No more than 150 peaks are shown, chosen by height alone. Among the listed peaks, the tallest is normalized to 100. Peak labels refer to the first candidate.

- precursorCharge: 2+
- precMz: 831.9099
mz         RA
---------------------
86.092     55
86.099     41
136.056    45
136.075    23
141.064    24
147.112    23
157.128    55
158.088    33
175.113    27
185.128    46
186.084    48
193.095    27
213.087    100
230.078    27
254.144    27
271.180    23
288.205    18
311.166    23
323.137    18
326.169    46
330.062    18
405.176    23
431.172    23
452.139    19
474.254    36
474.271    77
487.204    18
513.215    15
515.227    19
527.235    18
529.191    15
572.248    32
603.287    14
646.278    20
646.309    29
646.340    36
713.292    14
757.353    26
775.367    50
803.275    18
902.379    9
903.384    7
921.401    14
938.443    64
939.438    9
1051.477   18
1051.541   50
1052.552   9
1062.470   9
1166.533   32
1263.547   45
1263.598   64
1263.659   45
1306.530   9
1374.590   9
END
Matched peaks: 86.099 = imm(L/I), 136.075 = imm(Y), 185.128 = b2, 230.078 = int GDG, 271.180 = y2-NH3, 288.205 = y2, 474.271 = y4, 646.309 = y6, 757.353 = y7-H2O, 775.367 = y7, 921.401 = y8-NH3, 938.443 = y8, 1166.533 = y10, 1263.598 = y11
Best match: ALSQPDLYEGDGELR
Conf.: 0.99
Mods: none
Chemical formula: C71H111N19O27
Error: +9.4 ppm
Intensity explained: 32%
Source protein: Chaperone protein HtpG (htpG, A6T5N6)
Organism: Klebsiella pneumoniae
Order taken from the database: A1-L2, S3-Q4, D6-L7, G10-D11, G12-E13, L14-R15

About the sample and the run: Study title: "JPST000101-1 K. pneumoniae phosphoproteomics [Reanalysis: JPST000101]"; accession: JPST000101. Material from Klebsiella pneumoniae was analysed. Phosphoproteomics of bacteria using a phosphopeptide enrichment protocol designed to identify over 1000 phosphopeptides from a single bacterial sample, used to define serine/threonine phosphorylation motifs. Sample conditions: extract: phosphopeptide enrichment. enzyme=trypsin. Spectrometer: TripleTOF 5600.